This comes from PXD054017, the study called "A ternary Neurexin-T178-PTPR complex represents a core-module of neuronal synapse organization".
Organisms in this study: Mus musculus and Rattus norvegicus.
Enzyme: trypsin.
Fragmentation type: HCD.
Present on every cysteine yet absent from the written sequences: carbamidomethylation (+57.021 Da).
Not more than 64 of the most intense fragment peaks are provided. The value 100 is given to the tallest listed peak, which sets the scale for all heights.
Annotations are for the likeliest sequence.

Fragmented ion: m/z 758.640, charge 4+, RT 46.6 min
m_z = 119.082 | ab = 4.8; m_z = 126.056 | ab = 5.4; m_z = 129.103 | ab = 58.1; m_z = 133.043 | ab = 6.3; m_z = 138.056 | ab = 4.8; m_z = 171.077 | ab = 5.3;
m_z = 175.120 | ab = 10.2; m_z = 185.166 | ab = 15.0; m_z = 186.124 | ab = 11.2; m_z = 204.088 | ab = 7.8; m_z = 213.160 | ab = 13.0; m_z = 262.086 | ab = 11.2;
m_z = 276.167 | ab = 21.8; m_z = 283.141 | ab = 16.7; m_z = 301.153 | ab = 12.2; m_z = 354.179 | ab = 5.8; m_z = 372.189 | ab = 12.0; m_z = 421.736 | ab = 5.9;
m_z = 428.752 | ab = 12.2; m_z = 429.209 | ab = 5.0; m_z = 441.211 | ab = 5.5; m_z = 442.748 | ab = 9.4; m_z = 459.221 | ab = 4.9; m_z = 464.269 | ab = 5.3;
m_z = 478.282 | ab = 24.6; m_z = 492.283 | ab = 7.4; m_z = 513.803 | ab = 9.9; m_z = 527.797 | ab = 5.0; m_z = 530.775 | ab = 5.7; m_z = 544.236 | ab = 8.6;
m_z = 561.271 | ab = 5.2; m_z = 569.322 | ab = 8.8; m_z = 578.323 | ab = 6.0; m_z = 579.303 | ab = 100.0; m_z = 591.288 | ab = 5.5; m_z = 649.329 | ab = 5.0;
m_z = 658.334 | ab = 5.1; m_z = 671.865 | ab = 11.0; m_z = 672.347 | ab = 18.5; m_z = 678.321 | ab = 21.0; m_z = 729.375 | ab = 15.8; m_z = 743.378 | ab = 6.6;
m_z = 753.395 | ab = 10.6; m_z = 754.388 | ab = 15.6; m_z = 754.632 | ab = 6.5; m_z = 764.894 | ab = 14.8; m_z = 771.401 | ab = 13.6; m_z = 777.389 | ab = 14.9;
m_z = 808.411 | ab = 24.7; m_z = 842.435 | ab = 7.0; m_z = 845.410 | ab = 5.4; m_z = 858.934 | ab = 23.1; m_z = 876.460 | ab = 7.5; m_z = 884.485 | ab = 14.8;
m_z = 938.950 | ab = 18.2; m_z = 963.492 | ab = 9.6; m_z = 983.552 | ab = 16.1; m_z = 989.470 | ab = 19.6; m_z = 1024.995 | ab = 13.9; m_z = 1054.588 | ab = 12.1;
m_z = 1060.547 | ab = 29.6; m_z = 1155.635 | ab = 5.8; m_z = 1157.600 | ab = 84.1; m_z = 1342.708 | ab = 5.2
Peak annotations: y1 at 175.12; y2 at 276.17; y4 at 591.29; y5 at 678.32; y6 at 777.39; y7 at 876.46; y8 at 963.49; y9 at 1060.55; y9(2+) at 530.78; y10 at 1157.60; y10(2+) at 579.30; y12 at 1342.71; y12(2+) at 671.87; y13(2+) at 729.38; y14(2+) at 764.89; y15(2+) at 808.41; y16(2+) at 858.93; y17(2+) at 938.95; y18(2+) at 989.47; y19(2+) at 1025.00; y21(3+) at 754.39; b2 at 186.12; b4 at 429.21; b5 at 544.24; b7 at 771.40; b8 at 884.49; b8(2+) at 442.75; b9 at 983.55; b9(2+) at 492.28; b10 at 1054.59; b10(2+) at 527.80; b11 at 1155.64; b11(2+) at 578.32; b12(2+) at 658.33; b16(2+) at 845.41; b7-H2O at 753.40; b11-H2O(2+) at 569.32; b12-H2O(2+) at 649.33; b14-H2O(2+) at 743.38; int(VL-CO) at 185.17; int(VL) at 213.16; int(TC) at 262.09; int(N(deam)GK) at 301.15; int(AN(deam)GK) at 372.19; imm C(cam) at 133.04
First choice: KGQDDKVLVATCTSAN(deam)GKPPSVVSWETR [99%]
Monoisotopic mass: 3030.5080 Da; Matched intensity: 77%; Cleavages seen: 22 of 27; Precursor neutral mass: 3030.531 Da; Residues the ladder does not order: K1-G2, Q3-D4, K6-V7, G17-K18, W25-E26